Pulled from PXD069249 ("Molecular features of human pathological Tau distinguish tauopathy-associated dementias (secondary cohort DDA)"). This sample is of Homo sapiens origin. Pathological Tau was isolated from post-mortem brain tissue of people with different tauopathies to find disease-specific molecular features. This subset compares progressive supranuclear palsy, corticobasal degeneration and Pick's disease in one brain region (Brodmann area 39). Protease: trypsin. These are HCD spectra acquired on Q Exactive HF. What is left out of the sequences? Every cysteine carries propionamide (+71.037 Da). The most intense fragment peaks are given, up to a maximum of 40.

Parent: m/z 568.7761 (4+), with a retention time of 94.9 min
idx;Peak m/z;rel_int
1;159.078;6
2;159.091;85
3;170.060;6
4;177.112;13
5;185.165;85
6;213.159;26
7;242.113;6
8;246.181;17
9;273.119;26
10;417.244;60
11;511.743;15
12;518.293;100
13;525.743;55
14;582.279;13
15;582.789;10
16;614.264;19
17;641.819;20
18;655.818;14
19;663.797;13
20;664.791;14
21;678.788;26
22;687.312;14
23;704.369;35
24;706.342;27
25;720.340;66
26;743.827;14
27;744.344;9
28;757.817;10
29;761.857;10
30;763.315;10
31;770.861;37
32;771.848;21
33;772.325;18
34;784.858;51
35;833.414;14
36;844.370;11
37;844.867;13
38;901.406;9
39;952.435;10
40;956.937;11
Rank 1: IVASTLSNPELFEEWTGNVK + a calcium ion in place of two protons (+37.947 Da) (site open) (0.40); or something else (0.60)
Observed mass: 2271.075 Da
Peak annotations: 518.293 = y5, 159.091 = imm. W, 185.165 = a2, 417.244 = y4, 704.369 = y6, 213.159 = b2, 273.119 = internal-TGN, 246.181 = y2, 833.414 = y7, 743.827 = y12^2+, 844.867 = y14^2+ iso1, 844.370 = y14^2+, 159.078 = internal-AS